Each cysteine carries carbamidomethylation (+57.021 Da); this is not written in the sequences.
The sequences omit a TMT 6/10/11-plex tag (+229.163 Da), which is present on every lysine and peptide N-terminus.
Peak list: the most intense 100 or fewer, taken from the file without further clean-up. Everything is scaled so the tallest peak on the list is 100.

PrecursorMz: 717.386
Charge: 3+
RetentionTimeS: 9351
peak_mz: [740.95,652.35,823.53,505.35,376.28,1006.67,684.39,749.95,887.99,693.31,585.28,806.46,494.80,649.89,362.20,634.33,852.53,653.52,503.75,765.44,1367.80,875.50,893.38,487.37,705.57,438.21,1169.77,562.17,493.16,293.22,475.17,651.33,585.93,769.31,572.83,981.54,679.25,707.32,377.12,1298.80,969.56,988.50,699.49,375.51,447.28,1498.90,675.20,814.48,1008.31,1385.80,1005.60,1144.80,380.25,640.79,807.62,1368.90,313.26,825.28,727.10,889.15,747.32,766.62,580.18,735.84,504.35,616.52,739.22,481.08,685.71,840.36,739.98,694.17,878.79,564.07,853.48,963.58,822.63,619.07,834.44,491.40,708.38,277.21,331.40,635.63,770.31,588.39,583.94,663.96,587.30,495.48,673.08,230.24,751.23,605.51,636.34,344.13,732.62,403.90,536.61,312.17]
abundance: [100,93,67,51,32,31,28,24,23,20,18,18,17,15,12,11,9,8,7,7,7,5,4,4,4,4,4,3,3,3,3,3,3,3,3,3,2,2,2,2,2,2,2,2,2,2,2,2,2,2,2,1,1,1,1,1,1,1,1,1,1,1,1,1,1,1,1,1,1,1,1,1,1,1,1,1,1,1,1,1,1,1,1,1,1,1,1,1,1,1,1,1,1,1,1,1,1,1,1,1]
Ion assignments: b11-H2O++ at 740.95, y3 at 652.35, b12++ at 823.53, y2 at 505.35, y1 at 376.28, b7 at 1006.67, b10-H2O++ at 684.39, b11++ at 749.95, b13++ at 887.99, b10++ at 693.31, b8++ at 585.28, b5 at 806.46, b7-H2O++ at 494.80, b9++ at 649.89, y3-H2O at 634.33, y5 at 852.53, y3 isotope at 653.52, b7++ at 503.75, y4 at 765.44, b6-H2O at 875.50, b6 at 893.38, y2-H2O at 487.37, b8 at 1169.77, y7++ at 572.83, y6 at 981.54, b4 at 707.32, y1 isotope at 377.12, b9 at 1298.80, b5 isotope at 807.62, y4 isotope at 766.62, y5 isotope at 853.48, b4 isotope at 708.38
Plausible peptides:
1. YDQAVSIYESLFEK (0.99)
PTMs: only the fixed ones | Chemical formula: C94[13C]8H154N18[15N]2O30 | Theoretical neutral mass: 2149.1349 Da | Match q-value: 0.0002 | Source protein: Signal recognition particle subunit SRP72 (PAPYR_2409, A0ABQ8UQB0) | Location: 121-134 | Order not fixed by the main ion series: Y1-A4

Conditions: The biological material was derived from Paratrimastix pyriformis. The sample: material: cells; tmt channels: differential centrifugation subcellular fractions (LOPIT). Digestion protease: trypsin. Instrument = Orbitrap Fusion; fragmentation = CID. MS2 resolution: low (0.5 m/z tolerance).